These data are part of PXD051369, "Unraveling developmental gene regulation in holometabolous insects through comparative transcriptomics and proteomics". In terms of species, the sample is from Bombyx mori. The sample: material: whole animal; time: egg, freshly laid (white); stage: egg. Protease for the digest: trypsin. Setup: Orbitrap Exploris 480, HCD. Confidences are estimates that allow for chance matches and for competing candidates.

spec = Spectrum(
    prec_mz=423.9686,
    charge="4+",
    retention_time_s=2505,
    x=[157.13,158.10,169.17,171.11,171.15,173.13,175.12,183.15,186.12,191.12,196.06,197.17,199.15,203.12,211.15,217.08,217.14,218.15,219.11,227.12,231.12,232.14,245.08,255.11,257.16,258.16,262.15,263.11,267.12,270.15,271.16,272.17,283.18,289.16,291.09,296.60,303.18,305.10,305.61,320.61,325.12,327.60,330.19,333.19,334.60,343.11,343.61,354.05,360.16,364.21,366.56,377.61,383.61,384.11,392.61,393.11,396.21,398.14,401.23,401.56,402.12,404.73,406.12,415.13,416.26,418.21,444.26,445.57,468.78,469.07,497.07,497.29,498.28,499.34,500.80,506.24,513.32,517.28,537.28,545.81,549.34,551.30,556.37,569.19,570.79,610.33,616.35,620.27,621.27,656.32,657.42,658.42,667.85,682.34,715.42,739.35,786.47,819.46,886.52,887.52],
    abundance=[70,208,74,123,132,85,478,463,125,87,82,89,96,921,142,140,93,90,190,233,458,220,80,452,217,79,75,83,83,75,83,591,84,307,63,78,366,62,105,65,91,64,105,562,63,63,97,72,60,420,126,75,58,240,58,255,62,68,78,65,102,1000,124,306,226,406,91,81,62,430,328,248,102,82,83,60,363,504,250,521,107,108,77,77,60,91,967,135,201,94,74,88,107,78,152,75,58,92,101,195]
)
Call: NPFDEPGKPGRPEPR (99%)
Intensity explained: 22%
Cleavages seen: 8 of 14
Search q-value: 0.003
Species: Bombyx mori
Fragment assignments: 175.12 (y1 +R), 272.17 (y2 +P), 404.73 (y7^2), 270.15 (y7^3), 468.78 (y8^2 +K), 497.29 (y9^2 +G), 545.81 (y10^2 +P), 364.21 (y10^3), 610.33 (y11^2 +E), 667.85 (y12^2 +D), 445.57 (y12^3), 396.21 (y7-NH3^2), 283.18 (PGK internal), 360.16 (PFD internal), 537.28 (PGRPE internal)